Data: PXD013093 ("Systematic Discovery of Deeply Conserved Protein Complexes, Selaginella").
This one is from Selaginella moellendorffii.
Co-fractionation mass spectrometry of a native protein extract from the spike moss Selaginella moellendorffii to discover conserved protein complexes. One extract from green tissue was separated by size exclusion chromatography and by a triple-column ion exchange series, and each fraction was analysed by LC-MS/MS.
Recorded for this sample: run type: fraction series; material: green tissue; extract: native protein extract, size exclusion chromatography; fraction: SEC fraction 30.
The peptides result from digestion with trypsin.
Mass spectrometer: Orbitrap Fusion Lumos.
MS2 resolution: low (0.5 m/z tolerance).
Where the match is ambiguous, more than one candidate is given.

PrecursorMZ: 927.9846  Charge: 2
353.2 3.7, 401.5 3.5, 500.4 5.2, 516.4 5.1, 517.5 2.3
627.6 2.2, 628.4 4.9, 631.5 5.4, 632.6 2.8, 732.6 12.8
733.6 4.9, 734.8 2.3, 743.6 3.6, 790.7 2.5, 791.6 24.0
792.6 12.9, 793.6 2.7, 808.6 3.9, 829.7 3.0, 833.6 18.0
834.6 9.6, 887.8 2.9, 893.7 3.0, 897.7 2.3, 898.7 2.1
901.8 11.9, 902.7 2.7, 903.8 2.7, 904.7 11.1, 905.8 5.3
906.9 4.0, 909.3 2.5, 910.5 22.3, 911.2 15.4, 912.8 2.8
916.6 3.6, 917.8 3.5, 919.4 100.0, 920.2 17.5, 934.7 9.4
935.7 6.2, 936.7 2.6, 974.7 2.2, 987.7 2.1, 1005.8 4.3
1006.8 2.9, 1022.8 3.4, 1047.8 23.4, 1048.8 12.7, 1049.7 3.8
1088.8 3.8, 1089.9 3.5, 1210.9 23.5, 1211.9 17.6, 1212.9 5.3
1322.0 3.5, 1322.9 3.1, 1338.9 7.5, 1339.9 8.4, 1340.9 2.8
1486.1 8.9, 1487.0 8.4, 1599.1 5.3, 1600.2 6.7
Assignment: QQIFQYLTTTDDILR
Probability: 0.99
Elemental formula: C83H131N21O27; Mass error: +1.2 ppm; Matched intensity: 74%; Bond coverage: 11 of 14; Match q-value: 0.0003; Neutral mass: 1853.955 Da; Order not shown by the fragments: I13-R15
Peak assignments: 401.5 (y3+), 516.4 (y4+), 631.5 (y5+), 732.6 (y6+), 833.6 (y7+), 934.7 (y8+), 1047.8 (y9+), 1210.9 (y10+), 1338.9 (y11+), 1486.1 (y12+), 743.6 (y12++), 1599.1 (y13+), 517.5 (b4+), 808.6 (b6+), 1022.8 (b8+), 1339.9 (b11+), 916.6 (y8-H2O+), 500.4 (b4-NH3+), 627.6 (b5-H2O+), 628.4 (b5-NH3+), 790.7 (b6-H2O+), 791.6 (b6-NH3+), 903.8 (b7-H2O+), 904.7 (b7-NH3+), 1005.8 (b8-NH3+), 893.7 (a7+), 919.4 (precursor-H2O++), 632.6 (y5+ isotope), 733.6 (y6+ isotope), 792.6 (b6-NH3+ isotope), 834.6 (y7+ isotope), 905.8 (b7-NH3+ isotope), 935.7 (y8+ isotope), 1006.8 (b8-NH3+ isotope), 1048.8 (y9+ isotope), 1211.9 (y10+ isotope), 1340.9 (b11+ isotope), 1487.0 (y12+ isotope)